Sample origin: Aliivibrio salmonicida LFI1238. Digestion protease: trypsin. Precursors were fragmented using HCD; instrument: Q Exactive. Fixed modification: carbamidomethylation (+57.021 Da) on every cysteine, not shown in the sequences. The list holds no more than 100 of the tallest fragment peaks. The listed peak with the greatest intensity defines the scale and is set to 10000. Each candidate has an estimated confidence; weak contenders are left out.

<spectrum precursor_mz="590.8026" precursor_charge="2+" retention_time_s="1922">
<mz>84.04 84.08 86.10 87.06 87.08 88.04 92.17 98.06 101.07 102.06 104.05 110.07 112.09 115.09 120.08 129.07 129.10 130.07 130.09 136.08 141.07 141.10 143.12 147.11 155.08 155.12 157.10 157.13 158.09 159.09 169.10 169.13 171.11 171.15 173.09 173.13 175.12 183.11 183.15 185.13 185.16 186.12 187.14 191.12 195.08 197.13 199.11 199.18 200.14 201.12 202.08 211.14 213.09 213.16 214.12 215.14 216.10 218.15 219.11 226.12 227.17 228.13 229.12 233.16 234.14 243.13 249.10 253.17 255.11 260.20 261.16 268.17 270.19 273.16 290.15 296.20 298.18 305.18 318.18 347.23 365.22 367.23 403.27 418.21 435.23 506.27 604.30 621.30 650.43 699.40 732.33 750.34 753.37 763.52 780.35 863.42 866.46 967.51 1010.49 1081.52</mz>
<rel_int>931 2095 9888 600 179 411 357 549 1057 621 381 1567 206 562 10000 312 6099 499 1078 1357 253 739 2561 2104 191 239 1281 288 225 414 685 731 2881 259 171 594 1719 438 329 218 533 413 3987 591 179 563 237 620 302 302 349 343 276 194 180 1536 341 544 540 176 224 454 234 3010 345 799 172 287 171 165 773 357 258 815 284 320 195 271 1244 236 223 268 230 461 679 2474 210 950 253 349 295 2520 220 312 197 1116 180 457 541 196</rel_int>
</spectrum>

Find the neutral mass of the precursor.
From (m/z − 1.00728) × 2 we get 1179.591 Da.

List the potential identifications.
#1 VAFIEDAPYR [0.99]

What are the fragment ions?
120.08: immonium F | 86.10: immonium L/I | 233.16: internal-FI-CO | 171.11: b2 | 143.12: a2 | 750.34: y6 | 506.27: y4 | 175.12: y1 | 136.08: immonium Y | 318.18: b3 | 863.42: y7 | 621.30: y5 | 84.04: immonium E-H2O | 243.13: internal-IE | 261.16: internal-FI | 141.10: internal-AP-CO | 169.10: internal-AP | 435.23: y3 | 102.06: immonium E | 191.12: internal-AF-CO | 1010.49: y8 | 219.11: internal-AF | 418.21: y3-NH3 | 88.04: immonium D | 732.33: y6-H2O | 158.09: y1-NH3 | 112.09: immonium R-NH3 | 1081.52: y9
Likely interfering peptide: TITLDTATFAK [z=2] - 147.11: y1 | 215.14: b2 | 218.15: y2 | 365.22: y3 | 753.37: y7 | 866.46: y8 | 967.51: y9